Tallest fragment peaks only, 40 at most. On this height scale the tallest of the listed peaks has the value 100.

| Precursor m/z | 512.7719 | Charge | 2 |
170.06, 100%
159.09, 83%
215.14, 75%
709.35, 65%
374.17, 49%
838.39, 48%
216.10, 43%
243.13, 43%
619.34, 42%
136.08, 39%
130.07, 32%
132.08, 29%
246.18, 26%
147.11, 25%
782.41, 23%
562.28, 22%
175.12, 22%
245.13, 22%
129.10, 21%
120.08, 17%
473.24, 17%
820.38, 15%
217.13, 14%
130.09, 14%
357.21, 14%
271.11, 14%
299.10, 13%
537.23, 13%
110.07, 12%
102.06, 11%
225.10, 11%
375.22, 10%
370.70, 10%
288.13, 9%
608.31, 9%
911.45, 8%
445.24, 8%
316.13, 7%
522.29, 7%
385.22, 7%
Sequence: IEYPFEVK [firm]
Chemical formula: C50H73N9O14 | Calculated mass: 1023.5277 Da | Precursor mass error: +1.5 ppm | Bond coverage: 7 of 7 | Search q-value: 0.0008 | Precursor neutral mass: 1023.529 Da
Fragment matches:
170.06, 100% "n/a"
159.09, 83% "n/a"
215.14, 75% "a2"
709.35, 65% "n/a"
374.17, 49% "PFE internal"
838.39, 48% "n/a"
216.10, 43% "n/a"
243.13, 43% "b2"
619.34, 42% "y5"
136.08, 39% "Imm-Y"
130.07, 32% "n/a"
132.08, 29% "n/a"
246.18, 26% "y2"
147.11, 25% "y1"
782.41, 23% "y6"
562.28, 22% "n/a"
175.12, 22% "n/a"
245.13, 22% "n/a"
129.10, 21% "y1-18"
120.08, 17% "Imm-F"
473.24, 17% "PFEV internal"
820.38, 15% "n/a"
217.13, 14% "n/a"
130.09, 14% "y1-17"
357.21, 14% "y3-18"
271.11, 14% "n/a"
299.10, 13% "n/a"
537.23, 13% "EYPF internal"
110.07, 12% "n/a"
102.06, 11% "Imm-E"
225.10, 11% "n/a"
375.22, 10% "y3"
370.70, 10% "n/a"
288.13, 9% "n/a"
608.31, 9% "n/a"
911.45, 8% "y7"
445.24, 8% "n/a"
316.13, 7% "n/a"
522.29, 7% "y4"
385.22, 7% "n/a"

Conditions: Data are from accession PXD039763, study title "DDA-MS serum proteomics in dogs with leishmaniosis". Sample organism: Canis lupus familiaris. Pooled serum digested with trypsin, optionally ProteoMiner-enriched or SCX-fractionated (100, 200, 400 mM NH4HCO3); iRT peptides added; nanoLC 120 min gradient, Q Exactive Plus DDA Top10. Recorded for this sample: material: serum; extract: SCX elution 100 mM NH4HCO3. Protein cleavage by trypsin.